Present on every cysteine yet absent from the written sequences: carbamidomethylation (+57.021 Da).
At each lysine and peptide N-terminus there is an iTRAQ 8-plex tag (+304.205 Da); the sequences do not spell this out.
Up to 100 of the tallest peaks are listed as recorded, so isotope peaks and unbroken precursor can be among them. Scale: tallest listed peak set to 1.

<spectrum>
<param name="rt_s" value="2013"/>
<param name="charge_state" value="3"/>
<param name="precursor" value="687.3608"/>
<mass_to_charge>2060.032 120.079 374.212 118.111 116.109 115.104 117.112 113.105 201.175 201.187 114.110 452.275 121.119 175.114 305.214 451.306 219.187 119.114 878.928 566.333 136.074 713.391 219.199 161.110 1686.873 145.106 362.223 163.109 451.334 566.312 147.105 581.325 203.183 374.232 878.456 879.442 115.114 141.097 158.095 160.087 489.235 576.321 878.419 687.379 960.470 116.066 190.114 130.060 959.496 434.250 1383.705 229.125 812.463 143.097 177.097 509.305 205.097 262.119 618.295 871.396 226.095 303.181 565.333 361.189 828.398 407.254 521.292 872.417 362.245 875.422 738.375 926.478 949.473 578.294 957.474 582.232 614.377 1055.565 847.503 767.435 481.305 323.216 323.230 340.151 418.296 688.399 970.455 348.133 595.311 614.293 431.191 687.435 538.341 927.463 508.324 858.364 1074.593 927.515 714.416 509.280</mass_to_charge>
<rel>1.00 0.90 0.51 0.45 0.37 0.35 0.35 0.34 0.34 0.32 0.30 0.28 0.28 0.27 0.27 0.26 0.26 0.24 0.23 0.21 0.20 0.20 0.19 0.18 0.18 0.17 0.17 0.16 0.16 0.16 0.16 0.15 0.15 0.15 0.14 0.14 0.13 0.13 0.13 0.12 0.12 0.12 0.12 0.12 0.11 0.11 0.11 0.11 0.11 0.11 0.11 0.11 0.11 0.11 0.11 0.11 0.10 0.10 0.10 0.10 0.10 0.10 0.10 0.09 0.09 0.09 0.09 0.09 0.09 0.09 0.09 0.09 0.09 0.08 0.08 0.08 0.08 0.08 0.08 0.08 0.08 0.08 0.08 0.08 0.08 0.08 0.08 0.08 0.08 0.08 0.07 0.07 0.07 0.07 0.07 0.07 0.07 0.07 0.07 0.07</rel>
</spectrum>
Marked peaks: y3 at 374.212, reporter ion at 118.111, reporter ion at 116.109, reporter ion at 115.104, reporter ion at 117.112, reporter ion at 113.105, reporter ion at 114.110, reporter ion at 121.119, whole tag at 305.214, reporter ion at 119.114, b3 at 566.333, b4 at 713.391, b12 at 1686.873, b13 2+ at 879.442, reporter ion at 115.114, y1-NH3 at 158.095, y4 at 489.235, b5 at 812.463, b2 at 509.305, y5 at 618.295, y7-NH3 at 871.396, y2 at 303.181, b7-H2O at 1055.565, a2 at 481.305, y8-NH3 at 970.455, a3 at 538.341
Proposed peptides:
1) GFGFVNFVNREDAQR	99%
Theoretical neutral mass: 2059.0542 Da; Mass error: +3.1 ppm; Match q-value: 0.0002

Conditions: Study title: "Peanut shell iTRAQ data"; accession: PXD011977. The sample was obtained from Arachis hypogaea. Conditions of this sample: run type: fraction series; material: shell; extract: high-pH reversed-phase peptide fraction; itraq channels: mixed treatment conditions. The digest was prepared with trypsin. Mass spectrometer used: TripleTOF 5600.